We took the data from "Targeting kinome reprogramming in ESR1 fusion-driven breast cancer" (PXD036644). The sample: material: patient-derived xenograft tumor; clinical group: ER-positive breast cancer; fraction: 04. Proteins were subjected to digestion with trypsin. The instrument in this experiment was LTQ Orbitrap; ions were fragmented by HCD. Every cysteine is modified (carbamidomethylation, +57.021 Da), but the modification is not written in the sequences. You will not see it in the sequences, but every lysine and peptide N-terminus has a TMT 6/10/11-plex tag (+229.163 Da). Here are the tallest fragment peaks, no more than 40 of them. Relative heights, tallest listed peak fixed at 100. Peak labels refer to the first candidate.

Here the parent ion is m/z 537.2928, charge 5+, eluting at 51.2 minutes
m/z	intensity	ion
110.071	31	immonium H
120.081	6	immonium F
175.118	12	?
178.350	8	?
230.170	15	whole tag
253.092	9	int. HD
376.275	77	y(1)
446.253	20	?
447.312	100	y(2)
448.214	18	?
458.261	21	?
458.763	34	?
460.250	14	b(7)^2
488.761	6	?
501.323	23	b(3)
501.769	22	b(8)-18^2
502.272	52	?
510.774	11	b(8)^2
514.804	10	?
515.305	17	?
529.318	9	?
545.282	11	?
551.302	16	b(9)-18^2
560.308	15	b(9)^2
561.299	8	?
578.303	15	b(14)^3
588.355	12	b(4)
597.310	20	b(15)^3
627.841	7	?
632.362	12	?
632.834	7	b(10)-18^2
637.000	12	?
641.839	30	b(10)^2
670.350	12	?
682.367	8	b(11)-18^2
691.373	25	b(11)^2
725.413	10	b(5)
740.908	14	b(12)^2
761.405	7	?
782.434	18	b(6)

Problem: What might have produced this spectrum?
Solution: TGISHGHTVYVVHDGFEGLAK - 99%

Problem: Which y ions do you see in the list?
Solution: y1 and y2.

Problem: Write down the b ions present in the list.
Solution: b3, b4, b5, b6, b7, b8, b9, b10, b11, b12, b14 and b15.

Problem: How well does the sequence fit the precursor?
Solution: The mass error is -2.1 ppm, as the calculated m/z is 537.2939.